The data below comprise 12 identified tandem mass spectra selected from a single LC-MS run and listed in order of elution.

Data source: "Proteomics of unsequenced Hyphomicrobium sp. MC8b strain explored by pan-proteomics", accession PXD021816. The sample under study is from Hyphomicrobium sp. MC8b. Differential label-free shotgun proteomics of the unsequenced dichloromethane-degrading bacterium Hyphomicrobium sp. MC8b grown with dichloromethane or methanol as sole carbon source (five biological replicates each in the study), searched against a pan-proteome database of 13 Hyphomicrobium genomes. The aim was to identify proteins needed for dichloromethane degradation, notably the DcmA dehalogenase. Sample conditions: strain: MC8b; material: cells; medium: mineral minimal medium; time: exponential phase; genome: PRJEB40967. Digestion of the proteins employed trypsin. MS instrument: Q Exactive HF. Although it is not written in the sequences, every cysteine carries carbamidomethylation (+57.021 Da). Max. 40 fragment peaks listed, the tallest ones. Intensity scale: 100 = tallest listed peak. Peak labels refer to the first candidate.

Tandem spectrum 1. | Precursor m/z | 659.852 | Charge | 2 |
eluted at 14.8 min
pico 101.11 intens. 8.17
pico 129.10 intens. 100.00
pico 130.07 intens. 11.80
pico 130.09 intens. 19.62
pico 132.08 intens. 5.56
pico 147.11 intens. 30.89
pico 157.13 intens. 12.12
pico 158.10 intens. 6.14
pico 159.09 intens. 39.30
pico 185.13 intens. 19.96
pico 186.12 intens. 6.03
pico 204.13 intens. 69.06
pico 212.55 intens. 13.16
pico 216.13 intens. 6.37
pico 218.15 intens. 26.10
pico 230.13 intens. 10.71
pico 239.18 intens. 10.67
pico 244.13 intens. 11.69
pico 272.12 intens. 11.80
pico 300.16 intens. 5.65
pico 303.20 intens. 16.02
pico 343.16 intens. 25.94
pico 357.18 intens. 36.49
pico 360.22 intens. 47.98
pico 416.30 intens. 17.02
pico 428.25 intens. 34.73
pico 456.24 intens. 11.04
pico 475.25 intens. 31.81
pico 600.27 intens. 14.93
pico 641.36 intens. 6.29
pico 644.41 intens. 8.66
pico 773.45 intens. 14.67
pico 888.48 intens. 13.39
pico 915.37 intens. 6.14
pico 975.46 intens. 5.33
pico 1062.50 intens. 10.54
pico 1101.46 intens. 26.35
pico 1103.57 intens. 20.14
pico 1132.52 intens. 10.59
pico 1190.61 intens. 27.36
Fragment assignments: 101.11 -> a1, 129.10 -> y1-18, 130.09 -> y1-17, 147.11 -> y1, 216.13 -> b2, 416.30 -> y3, 644.41 -> y5, 773.45 -> y6, 888.48 -> y7, 1103.57 -> y9, 1190.61 -> y10
Hits:
1. KSSQDEIDRLK (confidence 99%)

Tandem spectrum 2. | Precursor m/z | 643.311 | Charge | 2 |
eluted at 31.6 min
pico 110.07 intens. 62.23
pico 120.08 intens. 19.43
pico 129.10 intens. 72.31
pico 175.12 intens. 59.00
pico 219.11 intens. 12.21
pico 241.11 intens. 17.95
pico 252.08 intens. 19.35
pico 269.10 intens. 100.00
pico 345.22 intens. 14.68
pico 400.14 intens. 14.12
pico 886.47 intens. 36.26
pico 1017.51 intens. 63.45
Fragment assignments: 110.07 -> imm. H, 175.12 -> y1, 241.11 -> a2, 269.10 -> b2, 400.14 -> b3, 886.47 -> y8, 1017.51 -> y9
Hits:
1. MHMIENAINGR (confidence 90%)

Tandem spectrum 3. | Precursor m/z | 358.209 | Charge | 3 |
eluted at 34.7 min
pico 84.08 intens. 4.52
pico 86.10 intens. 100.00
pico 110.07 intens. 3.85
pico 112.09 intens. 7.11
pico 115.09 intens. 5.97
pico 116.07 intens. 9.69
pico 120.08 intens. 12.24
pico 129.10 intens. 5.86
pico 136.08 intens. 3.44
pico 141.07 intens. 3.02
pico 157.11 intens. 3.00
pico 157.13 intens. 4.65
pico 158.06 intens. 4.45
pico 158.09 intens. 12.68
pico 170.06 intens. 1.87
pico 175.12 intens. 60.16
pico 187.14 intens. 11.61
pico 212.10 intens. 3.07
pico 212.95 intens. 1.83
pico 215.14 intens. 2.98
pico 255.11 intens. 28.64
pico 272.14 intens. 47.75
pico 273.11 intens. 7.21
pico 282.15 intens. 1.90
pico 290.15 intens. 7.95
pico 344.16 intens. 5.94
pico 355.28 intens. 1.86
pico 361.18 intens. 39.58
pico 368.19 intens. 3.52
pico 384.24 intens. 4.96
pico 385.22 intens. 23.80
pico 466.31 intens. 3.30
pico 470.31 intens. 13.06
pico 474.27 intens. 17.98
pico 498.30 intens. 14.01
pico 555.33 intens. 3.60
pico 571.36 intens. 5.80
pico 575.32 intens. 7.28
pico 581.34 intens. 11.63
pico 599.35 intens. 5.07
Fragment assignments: 86.10 -> imm. L/I, 112.09 -> imm. R-17, 157.11 -> y1-18, 158.09 -> y1-17, 175.12 -> y1, 187.14 -> int(IT-28), 215.14 -> int(IT), 255.11 -> b2-17, 272.14 -> b2, 290.15 -> y2, 344.16 -> y3-17, 361.18 -> y3, 368.19 -> b3-17, 385.22 -> b3, 470.31 -> a4, 474.27 -> y4, 498.30 -> b4, 571.36 -> a5, 575.32 -> y5, 581.34 -> b5-18, 599.35 -> b5
Hits:
1. DRIITLADR (confidence 99%)

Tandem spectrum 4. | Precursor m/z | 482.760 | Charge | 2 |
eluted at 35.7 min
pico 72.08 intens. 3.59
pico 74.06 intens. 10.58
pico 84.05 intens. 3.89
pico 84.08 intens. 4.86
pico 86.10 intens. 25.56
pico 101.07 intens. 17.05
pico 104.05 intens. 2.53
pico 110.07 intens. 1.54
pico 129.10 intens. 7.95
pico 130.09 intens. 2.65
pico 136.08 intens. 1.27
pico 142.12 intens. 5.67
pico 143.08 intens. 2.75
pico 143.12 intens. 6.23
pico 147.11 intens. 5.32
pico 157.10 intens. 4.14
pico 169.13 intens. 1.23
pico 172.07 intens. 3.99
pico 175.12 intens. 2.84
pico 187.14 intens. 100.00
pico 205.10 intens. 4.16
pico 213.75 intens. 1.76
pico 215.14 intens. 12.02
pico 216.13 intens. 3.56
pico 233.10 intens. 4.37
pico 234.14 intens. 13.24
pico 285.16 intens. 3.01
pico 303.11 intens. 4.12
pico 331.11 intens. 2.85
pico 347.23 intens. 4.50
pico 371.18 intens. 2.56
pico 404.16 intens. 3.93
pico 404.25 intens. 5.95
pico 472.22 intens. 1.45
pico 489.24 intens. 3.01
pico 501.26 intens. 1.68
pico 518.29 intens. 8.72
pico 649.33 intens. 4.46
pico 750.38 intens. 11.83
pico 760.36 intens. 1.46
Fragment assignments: 74.06 -> a1, 84.08 -> imm. K-17, 86.10 -> imm. L/I, 104.05 -> imm. M, 129.10 -> y1-18, 130.09 -> y1-17, 147.11 -> y1, 172.07 -> int(NG), 187.14 -> a2, 205.10 -> int(TM-28), 215.14 -> b2, 216.13 -> y2-18, 233.10 -> int(TM), 234.14 -> y2, 285.16 -> int(NGL), 303.11 -> int(MNG), 347.23 -> y3, 404.16 -> int(TMNG), 404.25 -> y4, 501.26 -> y5-17, 518.29 -> y5, 649.33 -> y6, 750.38 -> y7
Hits:
1. TLTMNGLSK (confidence 99%)

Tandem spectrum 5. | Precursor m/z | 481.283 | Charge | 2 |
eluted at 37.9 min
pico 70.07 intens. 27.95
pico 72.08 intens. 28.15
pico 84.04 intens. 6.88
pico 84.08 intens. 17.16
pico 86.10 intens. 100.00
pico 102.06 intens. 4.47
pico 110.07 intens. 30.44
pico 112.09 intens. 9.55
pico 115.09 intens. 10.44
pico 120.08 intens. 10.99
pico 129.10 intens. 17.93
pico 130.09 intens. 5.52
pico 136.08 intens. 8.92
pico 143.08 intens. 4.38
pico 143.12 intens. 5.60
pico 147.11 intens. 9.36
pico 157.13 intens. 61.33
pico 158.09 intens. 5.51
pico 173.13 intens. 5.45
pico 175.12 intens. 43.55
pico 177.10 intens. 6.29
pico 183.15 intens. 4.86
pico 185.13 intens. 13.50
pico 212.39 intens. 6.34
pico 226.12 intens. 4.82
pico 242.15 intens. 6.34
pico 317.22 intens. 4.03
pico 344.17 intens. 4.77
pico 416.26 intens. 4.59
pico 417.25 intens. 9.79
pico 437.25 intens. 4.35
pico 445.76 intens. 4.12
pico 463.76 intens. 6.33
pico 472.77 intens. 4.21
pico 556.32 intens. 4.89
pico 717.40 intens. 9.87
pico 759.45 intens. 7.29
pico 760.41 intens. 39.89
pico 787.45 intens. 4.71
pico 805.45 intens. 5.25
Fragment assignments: 84.04 -> imm. E-18, 86.10 -> imm. L/I, 102.06 -> imm. E, 112.09 -> imm. R-17, 120.08 -> imm. F, 157.13 -> a2, 158.09 -> y1-17, 175.12 -> y1, 185.13 -> b2, 242.15 -> b3, 417.25 -> y3, 437.25 -> y7-17^2+, 445.76 -> y7^2+, 472.77 -> p-17^2+, 556.32 -> y4-17, 759.45 -> a7, 760.41 -> y6-17, 787.45 -> b7
Hits:
1. ALGFRLER (confidence 95%)

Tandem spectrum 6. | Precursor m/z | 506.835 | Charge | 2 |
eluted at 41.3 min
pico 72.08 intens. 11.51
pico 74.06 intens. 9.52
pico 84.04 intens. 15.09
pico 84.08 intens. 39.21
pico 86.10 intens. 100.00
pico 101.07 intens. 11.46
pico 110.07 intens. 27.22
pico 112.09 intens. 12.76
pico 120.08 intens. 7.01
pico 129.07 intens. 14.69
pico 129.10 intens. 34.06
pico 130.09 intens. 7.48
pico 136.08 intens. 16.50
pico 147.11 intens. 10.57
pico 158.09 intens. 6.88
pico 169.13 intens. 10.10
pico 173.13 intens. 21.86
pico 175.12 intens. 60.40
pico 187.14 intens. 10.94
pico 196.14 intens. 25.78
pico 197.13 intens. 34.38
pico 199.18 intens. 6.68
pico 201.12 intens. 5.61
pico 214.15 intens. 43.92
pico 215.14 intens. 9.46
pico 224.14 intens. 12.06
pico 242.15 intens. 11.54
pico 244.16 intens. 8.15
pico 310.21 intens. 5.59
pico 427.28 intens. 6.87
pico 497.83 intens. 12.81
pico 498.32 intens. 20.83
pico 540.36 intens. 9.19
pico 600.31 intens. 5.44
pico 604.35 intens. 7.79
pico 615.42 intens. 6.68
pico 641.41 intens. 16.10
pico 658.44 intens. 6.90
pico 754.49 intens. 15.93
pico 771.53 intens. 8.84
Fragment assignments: 74.06 -> imm. T, 84.04 -> imm. Q-17, 86.10 -> imm. L/I, 101.07 -> a1, 112.09 -> imm. R-17, 158.09 -> y1-17, 175.12 -> y1, 187.14 -> int(LT-28), 197.13 -> int(LT-18), 214.15 -> a2, 215.14 -> int(LT), 224.14 -> b2-18, 242.15 -> b2, 427.28 -> y3-17, 497.83 -> p-18^2+, 498.32 -> p-17^2+, 540.36 -> y4-17, 641.41 -> y5-17, 658.44 -> y5, 754.49 -> y6-17, 771.53 -> y6
Hits:
1. QILTILRR (confidence 90%)

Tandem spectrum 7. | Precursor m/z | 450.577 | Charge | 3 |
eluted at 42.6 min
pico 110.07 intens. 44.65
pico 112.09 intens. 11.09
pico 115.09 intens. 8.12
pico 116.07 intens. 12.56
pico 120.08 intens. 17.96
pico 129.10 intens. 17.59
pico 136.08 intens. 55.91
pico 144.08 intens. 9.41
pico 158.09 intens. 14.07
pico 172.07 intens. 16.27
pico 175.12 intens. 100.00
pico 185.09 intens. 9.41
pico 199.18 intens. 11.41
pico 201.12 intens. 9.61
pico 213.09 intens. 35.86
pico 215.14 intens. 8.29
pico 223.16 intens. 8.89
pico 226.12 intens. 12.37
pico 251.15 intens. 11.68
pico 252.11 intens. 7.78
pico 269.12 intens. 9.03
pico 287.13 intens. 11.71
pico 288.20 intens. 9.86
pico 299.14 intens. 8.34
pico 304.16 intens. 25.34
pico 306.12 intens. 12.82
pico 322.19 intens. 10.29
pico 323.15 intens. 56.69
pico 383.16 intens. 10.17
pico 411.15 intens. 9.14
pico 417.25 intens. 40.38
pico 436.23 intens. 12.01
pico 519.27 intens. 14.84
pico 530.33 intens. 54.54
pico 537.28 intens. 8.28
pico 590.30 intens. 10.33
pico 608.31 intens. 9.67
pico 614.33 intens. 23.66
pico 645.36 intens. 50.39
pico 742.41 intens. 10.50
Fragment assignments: 110.07 -> imm. H, 112.09 -> imm. R-17, 158.09 -> a2, 175.12 -> y1, 185.09 -> int(PD-28), 213.09 -> int(PD), 215.14 -> int(IT), 223.16 -> int(HI-28), 251.15 -> int(HI), 287.13 -> y2-17, 304.16 -> y2, 306.12 -> b3-17, 323.15 -> b3, 417.25 -> y3, 436.23 -> b4, 519.27 -> b5-18, 530.33 -> y4, 537.28 -> b5, 590.30 -> b6-18, 608.31 -> b6, 645.36 -> y5, 742.41 -> y6
Hits:
1. ANHITAPDLLER (confidence 99%)

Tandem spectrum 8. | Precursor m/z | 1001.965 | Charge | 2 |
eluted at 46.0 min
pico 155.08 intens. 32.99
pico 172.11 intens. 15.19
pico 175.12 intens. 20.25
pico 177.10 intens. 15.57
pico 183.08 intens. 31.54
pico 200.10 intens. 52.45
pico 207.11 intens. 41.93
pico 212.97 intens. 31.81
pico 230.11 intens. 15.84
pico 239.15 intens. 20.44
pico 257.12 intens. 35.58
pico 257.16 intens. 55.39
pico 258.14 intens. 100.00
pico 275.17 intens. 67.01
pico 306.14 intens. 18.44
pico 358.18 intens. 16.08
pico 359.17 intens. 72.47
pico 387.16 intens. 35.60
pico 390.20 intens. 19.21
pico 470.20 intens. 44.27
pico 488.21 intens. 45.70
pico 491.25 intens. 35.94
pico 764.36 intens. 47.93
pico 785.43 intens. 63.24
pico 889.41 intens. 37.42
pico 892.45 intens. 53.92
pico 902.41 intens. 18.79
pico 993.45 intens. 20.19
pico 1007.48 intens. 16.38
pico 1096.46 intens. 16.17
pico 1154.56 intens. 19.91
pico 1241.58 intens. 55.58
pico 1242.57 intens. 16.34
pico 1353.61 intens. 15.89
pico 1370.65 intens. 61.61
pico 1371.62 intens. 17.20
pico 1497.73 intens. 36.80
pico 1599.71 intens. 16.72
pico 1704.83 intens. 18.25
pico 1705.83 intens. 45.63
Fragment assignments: 172.11 -> a2, 183.08 -> b2-17, 200.10 -> b2, 230.11 -> int(TQ), 257.12 -> b3, 257.16 -> y2-18, 258.14 -> y2-17, 275.17 -> y2, 306.14 -> int(GFT), 387.16 -> b4-17, 390.20 -> y3, 488.21 -> b5-17, 491.25 -> y4, 764.36 -> y6, 892.45 -> y7, 902.41 -> y15^2+, 993.45 -> p-17^2+, 1007.48 -> y8, 1154.56 -> y9, 1241.58 -> y10, 1353.61 -> y11-17, 1370.65 -> y11, 1599.71 -> y13
Hits:
1. QAGFTQESFDKCLTDQK (confidence 99%)

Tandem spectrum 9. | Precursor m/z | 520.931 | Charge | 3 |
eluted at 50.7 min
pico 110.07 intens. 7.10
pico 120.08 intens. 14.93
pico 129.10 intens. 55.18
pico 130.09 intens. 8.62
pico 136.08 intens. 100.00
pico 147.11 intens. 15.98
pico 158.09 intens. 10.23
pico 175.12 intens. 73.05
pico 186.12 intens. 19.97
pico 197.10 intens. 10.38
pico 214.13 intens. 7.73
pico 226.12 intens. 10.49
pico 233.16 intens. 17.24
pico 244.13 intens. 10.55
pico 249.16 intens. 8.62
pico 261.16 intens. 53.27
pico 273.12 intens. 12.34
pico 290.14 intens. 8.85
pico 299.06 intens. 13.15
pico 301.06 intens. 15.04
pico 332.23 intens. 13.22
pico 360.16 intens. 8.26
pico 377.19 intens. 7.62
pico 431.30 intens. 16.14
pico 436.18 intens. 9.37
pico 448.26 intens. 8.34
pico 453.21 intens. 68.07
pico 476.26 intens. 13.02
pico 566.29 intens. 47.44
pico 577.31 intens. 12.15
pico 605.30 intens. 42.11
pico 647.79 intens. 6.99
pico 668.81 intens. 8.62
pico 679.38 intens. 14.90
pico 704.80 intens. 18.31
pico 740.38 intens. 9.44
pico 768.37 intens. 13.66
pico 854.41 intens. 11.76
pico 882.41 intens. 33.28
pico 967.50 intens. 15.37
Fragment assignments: 136.08 -> imm. Y, 158.09 -> y1-17, 175.12 -> y1, 197.10 -> b2-17, 214.13 -> b2, 273.12 -> y2-17, 290.14 -> y2, 360.16 -> b3-17, 377.19 -> b3, 436.18 -> y3-17, 448.26 -> a4, 453.21 -> y3, 476.26 -> b4, 566.29 -> y4, 605.30 -> b5, 679.38 -> y5, 768.37 -> b6, 854.41 -> a7, 882.41 -> b7
Hits:
1. GRYVEYNLLYDR (confidence 99%)

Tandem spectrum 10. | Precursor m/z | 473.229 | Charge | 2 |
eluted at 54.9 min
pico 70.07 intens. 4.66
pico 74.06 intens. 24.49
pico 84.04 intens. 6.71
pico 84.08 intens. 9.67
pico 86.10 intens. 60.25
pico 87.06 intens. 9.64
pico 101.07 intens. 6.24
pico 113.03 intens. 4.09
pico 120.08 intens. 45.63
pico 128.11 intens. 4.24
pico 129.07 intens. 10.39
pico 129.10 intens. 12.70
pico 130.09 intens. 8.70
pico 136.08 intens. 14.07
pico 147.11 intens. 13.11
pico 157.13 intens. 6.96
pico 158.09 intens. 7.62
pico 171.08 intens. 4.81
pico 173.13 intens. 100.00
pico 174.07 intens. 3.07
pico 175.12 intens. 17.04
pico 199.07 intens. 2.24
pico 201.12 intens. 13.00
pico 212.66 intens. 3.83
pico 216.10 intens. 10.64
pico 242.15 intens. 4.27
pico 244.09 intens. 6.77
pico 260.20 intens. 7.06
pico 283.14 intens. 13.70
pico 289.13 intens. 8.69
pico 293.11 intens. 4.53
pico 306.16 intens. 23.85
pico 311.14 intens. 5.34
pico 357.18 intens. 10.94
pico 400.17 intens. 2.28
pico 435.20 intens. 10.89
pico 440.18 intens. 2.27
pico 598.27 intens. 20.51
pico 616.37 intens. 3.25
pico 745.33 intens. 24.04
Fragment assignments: 84.04 -> imm. E-18, 86.10 -> imm. L/I, 120.08 -> imm. F, 136.08 -> imm. Y, 158.09 -> y1-17, 173.13 -> a2, 175.12 -> y1, 201.12 -> b2, 283.14 -> int(FY-28), 289.13 -> y2-17, 293.11 -> int(YE), 306.16 -> y2, 311.14 -> int(FY), 435.20 -> y3, 440.18 -> int(FYE), 598.27 -> y4, 745.33 -> y5
Hits:
1. SLFYEMR (confidence 99%)

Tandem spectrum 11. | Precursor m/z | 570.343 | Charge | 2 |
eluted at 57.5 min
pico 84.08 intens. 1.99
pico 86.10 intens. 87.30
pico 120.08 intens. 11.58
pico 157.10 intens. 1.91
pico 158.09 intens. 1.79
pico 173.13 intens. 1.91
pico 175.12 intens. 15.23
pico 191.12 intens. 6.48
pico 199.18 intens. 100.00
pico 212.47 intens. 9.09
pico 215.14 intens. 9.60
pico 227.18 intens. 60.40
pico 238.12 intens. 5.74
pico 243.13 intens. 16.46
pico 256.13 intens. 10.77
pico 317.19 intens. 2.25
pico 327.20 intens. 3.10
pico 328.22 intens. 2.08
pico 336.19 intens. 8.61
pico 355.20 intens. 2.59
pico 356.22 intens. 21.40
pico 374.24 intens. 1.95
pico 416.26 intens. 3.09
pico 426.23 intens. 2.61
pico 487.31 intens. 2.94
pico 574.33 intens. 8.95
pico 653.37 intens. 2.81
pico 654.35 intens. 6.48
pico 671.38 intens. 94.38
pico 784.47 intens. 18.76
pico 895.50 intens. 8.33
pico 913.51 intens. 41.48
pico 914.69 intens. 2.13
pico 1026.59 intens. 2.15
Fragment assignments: 86.10 -> imm. L/I, 158.09 -> y1-17, 175.12 -> y1, 199.18 -> a2, 215.14 -> int(IE-28), 227.18 -> b2, 238.12 -> int(PSA-18), 243.13 -> int(IE), 256.13 -> int(PSA), 317.19 -> y3, 328.22 -> a3, 336.19 -> y7^2+, 355.20 -> int(PSAV), 356.22 -> b3, 416.26 -> y4, 426.23 -> int(PSAVA), 574.33 -> y6, 653.37 -> y7-18, 654.35 -> y7-17, 671.38 -> y7, 784.47 -> y8, 895.50 -> y9-18, 913.51 -> y9, 1026.59 -> y10
Hits:
1. IIELPSAVAAR (confidence 99%)

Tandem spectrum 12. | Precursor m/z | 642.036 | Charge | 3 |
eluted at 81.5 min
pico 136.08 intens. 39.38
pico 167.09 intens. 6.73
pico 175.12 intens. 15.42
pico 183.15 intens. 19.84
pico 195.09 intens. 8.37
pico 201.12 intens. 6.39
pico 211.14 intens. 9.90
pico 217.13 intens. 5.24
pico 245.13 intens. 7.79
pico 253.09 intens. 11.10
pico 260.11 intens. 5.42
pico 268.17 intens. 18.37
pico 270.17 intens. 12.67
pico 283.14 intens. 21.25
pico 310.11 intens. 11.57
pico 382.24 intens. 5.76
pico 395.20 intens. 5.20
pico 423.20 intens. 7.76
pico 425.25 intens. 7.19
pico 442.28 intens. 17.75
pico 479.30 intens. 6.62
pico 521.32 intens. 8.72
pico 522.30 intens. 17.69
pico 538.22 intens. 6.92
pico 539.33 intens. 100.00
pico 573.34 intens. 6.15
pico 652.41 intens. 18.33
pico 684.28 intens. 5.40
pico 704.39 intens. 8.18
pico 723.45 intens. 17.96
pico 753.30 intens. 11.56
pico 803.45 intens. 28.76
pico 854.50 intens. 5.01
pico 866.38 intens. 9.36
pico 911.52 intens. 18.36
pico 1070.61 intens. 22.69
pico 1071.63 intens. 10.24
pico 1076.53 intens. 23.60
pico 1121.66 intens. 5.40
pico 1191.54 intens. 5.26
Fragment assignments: 175.12 -> y1, 183.15 -> int(PL-28), 201.12 -> int(SL), 211.14 -> int(PL), 245.13 -> int(LM), 260.11 -> int(GMA), 268.17 -> int(PLG), 270.17 -> y5^2+, 425.25 -> y4-17, 442.28 -> y4, 522.30 -> y5-17, 539.33 -> y5, 573.34 -> b5, 652.41 -> y6, 704.39 -> b6, 723.45 -> y7, 803.45 -> b7, 854.50 -> y8, 911.52 -> y9, 1070.61 -> b10, 1121.66 -> y11
Hits:
1. KSLMIMVPLGMAIPPGLR (confidence 99%)